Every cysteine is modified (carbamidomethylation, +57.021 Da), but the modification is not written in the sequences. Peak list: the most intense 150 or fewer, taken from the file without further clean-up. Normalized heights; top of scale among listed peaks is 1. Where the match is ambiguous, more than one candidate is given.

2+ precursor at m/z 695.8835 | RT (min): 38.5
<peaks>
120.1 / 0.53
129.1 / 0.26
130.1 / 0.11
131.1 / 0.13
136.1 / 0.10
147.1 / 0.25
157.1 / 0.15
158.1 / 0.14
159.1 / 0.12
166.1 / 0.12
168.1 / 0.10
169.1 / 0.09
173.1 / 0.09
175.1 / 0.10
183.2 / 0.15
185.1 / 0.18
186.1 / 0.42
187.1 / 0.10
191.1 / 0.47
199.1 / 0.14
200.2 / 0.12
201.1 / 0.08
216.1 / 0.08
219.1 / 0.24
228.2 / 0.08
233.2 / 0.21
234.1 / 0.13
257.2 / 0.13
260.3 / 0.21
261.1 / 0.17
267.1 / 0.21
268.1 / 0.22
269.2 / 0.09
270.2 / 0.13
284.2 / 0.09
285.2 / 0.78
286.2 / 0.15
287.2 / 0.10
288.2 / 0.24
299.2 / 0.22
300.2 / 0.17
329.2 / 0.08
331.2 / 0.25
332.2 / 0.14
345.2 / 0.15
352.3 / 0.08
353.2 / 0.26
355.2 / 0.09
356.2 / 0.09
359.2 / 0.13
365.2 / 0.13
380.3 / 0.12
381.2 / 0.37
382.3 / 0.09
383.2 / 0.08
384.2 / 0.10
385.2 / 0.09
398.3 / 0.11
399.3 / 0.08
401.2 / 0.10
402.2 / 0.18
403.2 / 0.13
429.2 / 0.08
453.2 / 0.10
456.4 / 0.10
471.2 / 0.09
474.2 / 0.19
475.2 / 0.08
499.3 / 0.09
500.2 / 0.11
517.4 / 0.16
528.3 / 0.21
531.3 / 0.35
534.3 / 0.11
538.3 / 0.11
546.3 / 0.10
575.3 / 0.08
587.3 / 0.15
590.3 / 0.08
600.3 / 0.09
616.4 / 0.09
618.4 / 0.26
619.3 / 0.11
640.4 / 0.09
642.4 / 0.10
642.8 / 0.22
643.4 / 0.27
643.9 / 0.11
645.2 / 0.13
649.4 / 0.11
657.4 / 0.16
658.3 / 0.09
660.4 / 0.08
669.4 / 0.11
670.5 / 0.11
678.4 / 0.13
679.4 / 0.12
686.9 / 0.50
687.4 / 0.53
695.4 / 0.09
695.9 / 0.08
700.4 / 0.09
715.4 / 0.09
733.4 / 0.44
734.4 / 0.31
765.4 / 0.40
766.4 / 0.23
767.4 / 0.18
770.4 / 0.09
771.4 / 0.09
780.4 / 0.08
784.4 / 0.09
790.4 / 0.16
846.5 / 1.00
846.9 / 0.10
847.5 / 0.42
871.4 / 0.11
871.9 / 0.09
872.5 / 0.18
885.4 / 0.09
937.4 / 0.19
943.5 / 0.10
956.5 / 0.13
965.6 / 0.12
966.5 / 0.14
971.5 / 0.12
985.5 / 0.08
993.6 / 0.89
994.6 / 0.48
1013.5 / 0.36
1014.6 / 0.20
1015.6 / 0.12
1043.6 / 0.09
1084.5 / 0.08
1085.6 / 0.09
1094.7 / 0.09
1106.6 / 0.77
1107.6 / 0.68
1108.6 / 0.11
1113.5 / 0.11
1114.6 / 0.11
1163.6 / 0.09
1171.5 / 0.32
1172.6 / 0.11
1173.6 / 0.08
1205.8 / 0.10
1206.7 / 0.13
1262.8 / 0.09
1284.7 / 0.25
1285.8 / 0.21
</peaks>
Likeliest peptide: QGVLFLDTDAALK
Match confidence: confident
Calculated monoisotopic mass: 1389.7504 Da
Explained intensity: 39%
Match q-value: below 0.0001
Taxon: Nitrosopumilus maritimus
Neutral mass: 1389.752 Da
Residues the ladder does not order: T8-D9
Annotation:
120.1 Imm-F
129.1 y1-H2O
147.1 y1
168.1 b2-H2O
186.1 b2
257.2 a3
260.3 y2
267.1 b3-H2O
268.1 b3-NH3
285.2 b3
331.2 y3
380.3 b4-H2O
381.2 b4-NH3
382.3 b4-NH3 iso1
384.2 y4-H2O
398.3 b4
402.2 y4
499.3 y5-H2O
517.4 y5 or a5
528.3 b5-NH3
600.3 y6-H2O
618.4 y6
619.3 y6 iso1
640.4 b6-H2O
687.4 prec-H2O²⁺
715.4 y7-H2O
733.4 y7
846.5 y8
971.5 b9-H2O
993.6 y9
994.6 y9 iso1
1106.6 y10
1107.6 y10 iso1
1113.5 b11-H2O
1205.8 y11
1262.8 y12

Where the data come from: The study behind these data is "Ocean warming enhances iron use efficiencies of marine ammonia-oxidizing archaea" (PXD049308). Sample: Nitrosopumilus maritimus SCM1. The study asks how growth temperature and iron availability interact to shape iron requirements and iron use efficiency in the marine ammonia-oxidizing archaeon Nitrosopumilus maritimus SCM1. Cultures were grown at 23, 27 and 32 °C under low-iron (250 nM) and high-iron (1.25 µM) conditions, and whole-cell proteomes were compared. Recorded for this sample: strain: SCM1; material: whole cells; medium: trace metal clean medium with 1 mM ammonia. Digestion enzyme: trypsin. The spectra were recorded on Orbitrap Fusion. Fragment m/z values are accurate only to about 0.5.